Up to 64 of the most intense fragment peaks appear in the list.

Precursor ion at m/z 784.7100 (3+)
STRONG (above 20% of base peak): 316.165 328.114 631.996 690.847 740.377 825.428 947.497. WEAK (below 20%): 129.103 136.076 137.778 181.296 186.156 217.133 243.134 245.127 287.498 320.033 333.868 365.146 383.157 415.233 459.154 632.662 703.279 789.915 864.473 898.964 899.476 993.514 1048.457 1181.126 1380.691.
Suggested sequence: [-17.0265]-QESMPFAVVGSDKEYQVNGKR - strong, 90%
Mods: cyclisation to pyroglutamate on the N-terminus
Chemical formula: C102H158N28O34S
Explained intensity: 72%
Bonds covered: 9 of 20
Source protein: Neuronal-specific septin-3 (SEPTIN3, Q9UH03)
Residues: 256-276
Protein's organism: Homo sapiens
Measured neutral mass: 2351.108 Da
Order not shown by the fragments: Q1-S3, G10-K13, Y15-R21
Assignments:
136.076 Y immonium
217.133 internal-PF-CO
245.127 internal-PF
316.165 internal-PFA
328.114 b3
415.233 internal-PFAV
459.154 b4
690.847 y12++
703.279 b6
740.377 y13++
789.915 y14++
825.428 y15++
864.473 y7
898.964 y16++
947.497 y17++
993.514 y8
1380.691 y12

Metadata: Sample species: Homo sapiens. The sample was digested using trypsin. Acquired with HCD fragmentation.